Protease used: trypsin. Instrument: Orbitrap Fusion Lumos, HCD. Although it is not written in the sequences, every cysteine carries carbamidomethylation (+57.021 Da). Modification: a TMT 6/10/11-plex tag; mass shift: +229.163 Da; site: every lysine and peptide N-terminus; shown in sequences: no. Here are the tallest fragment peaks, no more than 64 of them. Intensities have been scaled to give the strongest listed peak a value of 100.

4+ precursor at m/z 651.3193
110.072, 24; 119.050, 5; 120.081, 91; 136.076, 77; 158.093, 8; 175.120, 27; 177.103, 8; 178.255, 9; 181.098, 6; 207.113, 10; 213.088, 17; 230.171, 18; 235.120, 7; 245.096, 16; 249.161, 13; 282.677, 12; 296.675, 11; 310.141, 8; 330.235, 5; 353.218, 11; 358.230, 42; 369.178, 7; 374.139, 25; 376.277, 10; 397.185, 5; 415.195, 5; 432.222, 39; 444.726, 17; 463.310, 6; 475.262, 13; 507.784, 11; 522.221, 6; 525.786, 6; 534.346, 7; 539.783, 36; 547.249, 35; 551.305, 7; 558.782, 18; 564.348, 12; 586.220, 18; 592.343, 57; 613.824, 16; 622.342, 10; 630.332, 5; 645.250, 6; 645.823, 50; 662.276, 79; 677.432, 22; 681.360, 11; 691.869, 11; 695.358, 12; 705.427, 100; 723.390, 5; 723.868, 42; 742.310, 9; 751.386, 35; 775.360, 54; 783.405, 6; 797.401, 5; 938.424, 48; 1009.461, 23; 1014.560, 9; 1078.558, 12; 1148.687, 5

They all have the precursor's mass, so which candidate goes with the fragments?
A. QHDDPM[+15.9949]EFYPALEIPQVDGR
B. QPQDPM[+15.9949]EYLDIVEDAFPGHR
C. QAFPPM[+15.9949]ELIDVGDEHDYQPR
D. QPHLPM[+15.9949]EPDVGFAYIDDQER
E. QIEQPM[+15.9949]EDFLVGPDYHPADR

Best fit: D
The counts of b and y ions that match are 2 for A, 2 for B, 2 for C, 19 for D and 3 for E.

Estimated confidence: 0.99
What each peak is: b4 (705.427), imm. F (120.081), y5 (662.276), imm. Y (136.076), b3 (592.343), y6 (775.360), b9²⁺ (645.823), y7 (938.424), b1 (358.230), b11²⁺ (723.868), y3 (432.222), b7²⁺ (539.783), y4 (547.249), y1 (175.120), int. PM[+15.9949]E (374.139), imm. H (110.072), y8 (1009.461), a4 (677.432), int. PM[+15.9949]EPD (586.220), whole tag (230.171), int. PD (213.088), int. PM[+15.9949] (245.096), b6²⁺ (475.262), b10²⁺ (695.358), a3 (564.348), b7 (1078.558), b4²⁺ (353.218), b3²⁺ (296.675), b7-CH4SO (1014.560), y1-NH3 (158.093), int. PDVG (369.178), int. PH (235.120), y5-NH3 (645.250), a1 (330.235), y3-NH3 (415.195), b12²⁺ (797.401)